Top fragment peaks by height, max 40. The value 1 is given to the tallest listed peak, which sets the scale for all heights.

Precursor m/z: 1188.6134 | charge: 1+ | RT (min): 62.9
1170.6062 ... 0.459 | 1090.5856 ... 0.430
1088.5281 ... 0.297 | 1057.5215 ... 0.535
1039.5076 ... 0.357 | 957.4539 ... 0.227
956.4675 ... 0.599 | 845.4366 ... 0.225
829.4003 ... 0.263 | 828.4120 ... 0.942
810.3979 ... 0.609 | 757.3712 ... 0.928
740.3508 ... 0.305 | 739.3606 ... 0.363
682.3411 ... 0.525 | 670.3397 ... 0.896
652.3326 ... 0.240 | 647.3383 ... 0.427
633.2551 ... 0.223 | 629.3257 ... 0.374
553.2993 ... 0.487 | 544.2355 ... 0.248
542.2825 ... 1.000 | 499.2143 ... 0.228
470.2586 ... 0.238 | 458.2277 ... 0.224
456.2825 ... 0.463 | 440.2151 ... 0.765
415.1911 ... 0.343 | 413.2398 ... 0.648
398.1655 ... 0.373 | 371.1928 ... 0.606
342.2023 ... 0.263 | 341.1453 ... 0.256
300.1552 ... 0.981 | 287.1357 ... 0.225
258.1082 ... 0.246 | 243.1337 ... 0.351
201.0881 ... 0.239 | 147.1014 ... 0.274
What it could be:
1. AEVLEQSAQTL, 99%
Formula: C50H85N13O20
Calculated monoisotopic mass: 1187.6034 Da
Error: +2.3 ppm
Intensity explained: 70%
Backbone bonds with an ion: 9 of 10
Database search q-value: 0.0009
Measured neutral mass: 1187.606 Da
Stretches of unproven order: A1-E2
Annotated peaks: 542.2825 (b5), 300.1552 (b3), 828.4120 (b8), 757.3712 (b7), 670.3397 (b6), 413.2398 (b4), 810.3979 (b8-H2O), 371.1928 (int. LEQ), 956.4675 (b9), 1057.5215 (b10), 1170.6062 (precursor-H2O), 647.3383 (y6), 629.3257 (y6-H2O), 739.3606 (b7-H2O), 1039.5076 (b10-H2O), 243.1337 (int. LE), 415.1911 (int. QSAQ), 740.3508 (b7-NH3), 342.2023 (int. EVL), 258.1082 (int. EQ), 652.3326 (b6-H2O), 201.0881 (b2), 470.2586 (int. VLEQ), 287.1357 (int. QSA), 458.2277 (int. LEQS)

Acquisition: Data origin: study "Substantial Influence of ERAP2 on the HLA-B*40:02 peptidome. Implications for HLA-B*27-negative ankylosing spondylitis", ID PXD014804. This one is from Homo sapiens. Sample conditions: strain: HMy2.C1R transfected with HLA-B*40:02; material: B lymphoblastoid cells; extract: HLA class I-bound peptides (W6/32 immunoaffinity, acid elution). Digestion: none; peptides measured without protease treatment. Acquisition: HCD on Q Exactive.